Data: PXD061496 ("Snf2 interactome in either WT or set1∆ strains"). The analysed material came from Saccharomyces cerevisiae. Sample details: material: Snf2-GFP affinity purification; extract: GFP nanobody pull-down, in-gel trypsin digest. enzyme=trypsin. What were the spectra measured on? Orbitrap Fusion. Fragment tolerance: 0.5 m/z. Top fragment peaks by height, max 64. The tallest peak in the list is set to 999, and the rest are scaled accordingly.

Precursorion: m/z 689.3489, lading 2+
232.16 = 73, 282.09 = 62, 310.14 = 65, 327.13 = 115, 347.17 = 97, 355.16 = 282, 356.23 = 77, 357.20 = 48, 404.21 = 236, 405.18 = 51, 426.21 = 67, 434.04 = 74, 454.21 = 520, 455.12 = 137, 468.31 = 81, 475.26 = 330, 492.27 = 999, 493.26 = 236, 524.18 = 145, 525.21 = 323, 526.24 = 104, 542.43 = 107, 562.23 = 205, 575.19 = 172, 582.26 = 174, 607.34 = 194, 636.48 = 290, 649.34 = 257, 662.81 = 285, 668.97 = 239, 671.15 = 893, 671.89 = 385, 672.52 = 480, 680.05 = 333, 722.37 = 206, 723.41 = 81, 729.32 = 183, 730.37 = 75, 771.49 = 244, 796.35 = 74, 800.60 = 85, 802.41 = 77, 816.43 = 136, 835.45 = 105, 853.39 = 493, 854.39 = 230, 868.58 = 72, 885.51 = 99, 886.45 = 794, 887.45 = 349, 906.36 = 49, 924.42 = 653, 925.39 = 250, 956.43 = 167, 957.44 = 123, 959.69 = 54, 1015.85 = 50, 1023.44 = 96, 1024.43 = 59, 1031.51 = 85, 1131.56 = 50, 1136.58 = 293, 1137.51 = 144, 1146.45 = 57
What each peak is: 492.27 is y4, 607.34 is y5 +D, 722.37 is y6 +D, 835.45 is y7 +I, 1136.58 is y9 +DE(cam), 357.20 is b3 +IKD, 771.49 is b6 +E(cam)ID, 886.45 is b7 +D, 475.26 is y4-NH3, 525.21 is b4-H2O, 868.58 is b7-H2O, 680.05 is prec-H2O++, 493.26 is y4 isotope, 723.41 is y6 isotope, 887.45 is b7 isotope, 1137.51 is y9 isotope
Call: IKDE(cam)IDDPFTK (confidence 0.75); IKD(cam)EIDDPFTK (confidence 0.10)
From protein: SWI/SNF chromatin-remodeling complex subunit SWI1 (SWI1, P09547)
Observed mass: 1376.683 Da